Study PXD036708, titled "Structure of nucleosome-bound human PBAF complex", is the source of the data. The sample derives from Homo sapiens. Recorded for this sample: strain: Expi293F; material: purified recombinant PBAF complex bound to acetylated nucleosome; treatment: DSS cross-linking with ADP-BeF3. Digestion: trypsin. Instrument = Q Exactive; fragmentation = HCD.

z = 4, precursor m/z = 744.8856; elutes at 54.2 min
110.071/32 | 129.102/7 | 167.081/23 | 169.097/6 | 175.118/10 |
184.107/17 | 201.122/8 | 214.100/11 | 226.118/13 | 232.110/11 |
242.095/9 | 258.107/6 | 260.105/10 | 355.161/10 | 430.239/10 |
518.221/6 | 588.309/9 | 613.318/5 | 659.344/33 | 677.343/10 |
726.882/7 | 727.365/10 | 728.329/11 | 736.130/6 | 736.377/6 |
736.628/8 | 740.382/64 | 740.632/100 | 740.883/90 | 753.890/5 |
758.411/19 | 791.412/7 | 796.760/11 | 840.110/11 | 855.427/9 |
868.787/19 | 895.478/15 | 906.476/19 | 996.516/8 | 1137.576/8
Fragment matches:
* 175.118 = y1
* 430.239 = y4
* 588.309 = y6
* 659.344 = y7
* 758.411 = y8
* 895.478 = y9
* 996.516 = y10
* 613.318 = y12^2
* 677.343 = y13^2
* 726.882 = y14^2
* 855.427 = y16^2
* 796.760 = y22^3
* 868.787 = y24^3
* 906.476 = y25^3
* 260.105 = b2
* 740.382 = b19^3
* 242.095 = b2-H2O
* 1137.576 = b10-NH3
* 753.890 = b13-H2O^2
* 232.110 = a2
* 740.632 = parent-NH3^4
* 169.097 = int AP
* 201.122 = int LS
* 226.118 = int PQ
* 258.107 = int EQ
* 110.071 = imm H
* 740.883 = parent-NH3^4 isotope
Proposed peptide: QMLSEIRPQAIEQVQTQTHVASAPASR - very high
Elemental formula: C125H210N40O42S
Error: -3.8 ppm
Matched intensity: 80%
Cleavages seen: 14 of 26
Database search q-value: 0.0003
Protein: AT-rich interactive domain-containing protein 2 (ARID2, Q68CP9)
Location: 476-502
Organism: Homo sapiens
Observed mass: 2975.513 Da
Specificity: one end was not made by the enzyme